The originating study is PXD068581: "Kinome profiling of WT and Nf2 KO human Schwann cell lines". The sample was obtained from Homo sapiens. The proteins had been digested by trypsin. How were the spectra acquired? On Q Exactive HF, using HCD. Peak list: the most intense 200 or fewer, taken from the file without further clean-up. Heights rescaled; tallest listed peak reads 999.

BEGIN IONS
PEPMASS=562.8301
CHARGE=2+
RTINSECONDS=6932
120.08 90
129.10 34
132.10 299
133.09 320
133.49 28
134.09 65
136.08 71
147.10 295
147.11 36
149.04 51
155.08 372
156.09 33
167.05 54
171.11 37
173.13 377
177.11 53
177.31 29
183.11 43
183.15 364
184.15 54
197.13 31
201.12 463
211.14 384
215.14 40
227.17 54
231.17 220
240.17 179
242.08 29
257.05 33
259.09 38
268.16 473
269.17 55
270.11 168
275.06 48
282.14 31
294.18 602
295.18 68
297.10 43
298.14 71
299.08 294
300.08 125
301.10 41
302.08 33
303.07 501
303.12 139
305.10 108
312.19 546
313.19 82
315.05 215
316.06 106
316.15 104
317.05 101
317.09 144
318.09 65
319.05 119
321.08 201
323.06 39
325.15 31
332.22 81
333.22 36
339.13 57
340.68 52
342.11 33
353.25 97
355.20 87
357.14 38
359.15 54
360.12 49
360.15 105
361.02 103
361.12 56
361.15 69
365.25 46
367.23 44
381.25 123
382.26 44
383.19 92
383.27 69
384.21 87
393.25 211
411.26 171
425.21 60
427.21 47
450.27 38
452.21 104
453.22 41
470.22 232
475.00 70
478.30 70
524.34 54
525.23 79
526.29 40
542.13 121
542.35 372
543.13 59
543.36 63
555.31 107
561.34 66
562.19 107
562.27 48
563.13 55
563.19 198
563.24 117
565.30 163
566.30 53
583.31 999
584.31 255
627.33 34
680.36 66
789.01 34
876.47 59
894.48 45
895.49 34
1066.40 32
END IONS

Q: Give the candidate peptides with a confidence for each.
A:
1) LSDPGIPITVL | 99%

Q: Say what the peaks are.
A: 132.10: y1, 173.13: a2, 183.11: b2-H2O, 201.12: b2, 231.17: y2, 268.16: int(PGI), 269.17: int(PGI) isotope, 270.11: int(DPG), 294.18: int(PIT-H2O), 295.18: int(PIT-H2O) isotope, 298.14: b3-H2O, 312.19: int(PIT), 313.19: int(PIT) isotope, 316.15: b3, 332.22: y3, 333.22: y3 isotope, 357.14: int(SDPG), 381.25: int(GIPI), 382.26: int(GIPI) isotope, 383.19: int(DPGI), 411.26: int(PITV), 452.21: b5-H2O, 453.22: b5-H2O isotope, 470.22: b5, 478.30: int(PGIPI), 524.34: y5-H2O, 542.35: y5, 543.36: y5 isotope, 555.31: a6, 565.30: b6-H2O, 566.30: b6-H2O isotope, 583.31: b6, 584.31: b6 isotope, 680.36: b7, 876.47: b9-H2O, 894.48: b9, 895.49: b9 isotope

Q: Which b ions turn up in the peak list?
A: b2, b3, b5, b6, b7 and b9.

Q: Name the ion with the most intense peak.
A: It is b6 at m/z 583.31: the first 6 residues (LSDPGI), charge 1+.

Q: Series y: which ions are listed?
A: y1, y2, y3 and y5.